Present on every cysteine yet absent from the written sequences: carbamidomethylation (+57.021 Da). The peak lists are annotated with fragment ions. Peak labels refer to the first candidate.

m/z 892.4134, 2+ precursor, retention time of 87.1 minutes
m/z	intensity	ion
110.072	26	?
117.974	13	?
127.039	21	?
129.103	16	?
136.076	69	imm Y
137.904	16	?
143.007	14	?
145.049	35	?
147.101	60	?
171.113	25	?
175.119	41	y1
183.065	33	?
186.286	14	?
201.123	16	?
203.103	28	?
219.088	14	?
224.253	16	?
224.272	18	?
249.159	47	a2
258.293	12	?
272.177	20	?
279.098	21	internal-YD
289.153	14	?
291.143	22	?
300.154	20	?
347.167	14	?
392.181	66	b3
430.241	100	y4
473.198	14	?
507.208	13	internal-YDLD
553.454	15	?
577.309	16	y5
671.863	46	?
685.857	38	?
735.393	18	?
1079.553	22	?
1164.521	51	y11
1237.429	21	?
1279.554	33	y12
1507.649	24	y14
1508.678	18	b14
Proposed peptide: IYDLDGTNSNNFPGTR
Chance of being right: 90%
Lower-ranked matches: none in contention
Formula: C76H114N22O28
Theoretical neutral mass: 1782.8173 Da
Precursor mass error: -2.8 ppm
Bond coverage: 8 of 15
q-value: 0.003
Source protein: Pherophorin domain-containing protein (CHLRE_10g451752v5, A0A2K3DB82)
Position in protein: 145-160
Organism: Chlamydomonas reinhardtii
Neutral mass: 1782.812 Da

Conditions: Sample species: Chlamydomonas reinhardtii. Conditions of this sample: strain: 21gr (CC-1690, mt+); genotype: wild type; material: cilia. Digestion enzyme: trypsin. Instrument: Q Exactive HF (fragmentation by HCD).